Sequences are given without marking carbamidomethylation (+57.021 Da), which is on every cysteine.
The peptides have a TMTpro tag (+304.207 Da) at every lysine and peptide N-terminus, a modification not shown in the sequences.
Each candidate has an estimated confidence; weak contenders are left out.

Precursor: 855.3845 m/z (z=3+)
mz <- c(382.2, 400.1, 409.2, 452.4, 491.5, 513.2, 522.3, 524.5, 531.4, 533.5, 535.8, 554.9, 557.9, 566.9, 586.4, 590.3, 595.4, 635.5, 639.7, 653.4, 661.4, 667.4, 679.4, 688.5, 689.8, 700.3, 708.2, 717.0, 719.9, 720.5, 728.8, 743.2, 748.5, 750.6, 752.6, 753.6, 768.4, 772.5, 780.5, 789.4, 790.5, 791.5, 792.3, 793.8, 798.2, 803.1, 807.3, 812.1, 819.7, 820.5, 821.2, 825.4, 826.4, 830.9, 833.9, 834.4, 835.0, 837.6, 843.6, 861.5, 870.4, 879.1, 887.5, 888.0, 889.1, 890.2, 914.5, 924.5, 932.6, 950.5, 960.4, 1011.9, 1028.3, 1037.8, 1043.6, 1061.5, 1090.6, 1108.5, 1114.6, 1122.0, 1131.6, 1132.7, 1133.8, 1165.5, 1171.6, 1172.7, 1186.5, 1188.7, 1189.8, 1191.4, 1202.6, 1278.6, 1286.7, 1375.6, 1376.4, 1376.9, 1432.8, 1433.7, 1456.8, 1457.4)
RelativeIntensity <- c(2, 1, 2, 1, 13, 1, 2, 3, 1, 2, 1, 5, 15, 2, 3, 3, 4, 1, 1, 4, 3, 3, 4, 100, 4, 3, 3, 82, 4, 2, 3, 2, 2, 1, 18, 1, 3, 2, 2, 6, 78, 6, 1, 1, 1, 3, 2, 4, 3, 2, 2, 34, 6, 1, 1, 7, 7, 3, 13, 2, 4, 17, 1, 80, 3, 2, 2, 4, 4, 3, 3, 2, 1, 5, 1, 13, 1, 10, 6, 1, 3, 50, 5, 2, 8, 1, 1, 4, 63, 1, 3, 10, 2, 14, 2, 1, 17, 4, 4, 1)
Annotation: 688.5 y13++, 717.0 y14++, 888.0 y18++, 790.5 b5+, 1189.8 b10+, 1132.7 b9+, 825.4 y7+, 752.6 y15++, 879.1 y18-H2O++, 1432.8 y14+, 1375.6 y13+, 1061.5 b8+, 491.5 b2+, 1108.5 y10+, 1278.6 y12+, 1171.6 b10-H2O+, 791.5 b5+ M+1, 1114.6 b9-H2O+, 826.4 y7+ M+1, 1133.8 b9+ M+1, 1037.8 y21++, 554.9 y10++, 924.5 y8+, 653.4 y5+, 1433.7 y14+ M+1, 719.9 b13-H2O++, 1456.8 b13+, 586.4 b3-H2O+, 661.4 b4+, 803.1 y16++, 1165.5 y11+, 861.5 b16-H2O++, 1286.7 b11+, 1172.7 b10-H2O+ M+1
Possible sequences:
* GEP[+15.9949]GEP[+15.9949]GTAGPP[+15.9949]GPSVGDEDSM[+15.9949]R (0.70)
Precursor neutral mass: 2563.132 Da

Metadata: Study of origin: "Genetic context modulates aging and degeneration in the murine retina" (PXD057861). Organism(s): Mus musculus. Proteomics part of a multi-omics study of retinal aging across nine genetically diverse mouse strains (C57BL/6J, 129S1/SvImJ, NZO/HlLtJ, WSB/EiJ, CAST/EiJ, PWK/PhJ, NOD/ShiLtJ, A/J, BALB/cJ) at 4, 12 and 18+ months in both sexes. Retinal samples were randomized into TMTpro 16-plex multiplexes with a pooled carrier channel, so each run mixes strains and ages. Protease used: trypsin. The mass spectrometer used was Orbitrap Eclipse, with CID as the fragmentation method. Fragments were measured at unit resolution, so match them within 0.5 m/z.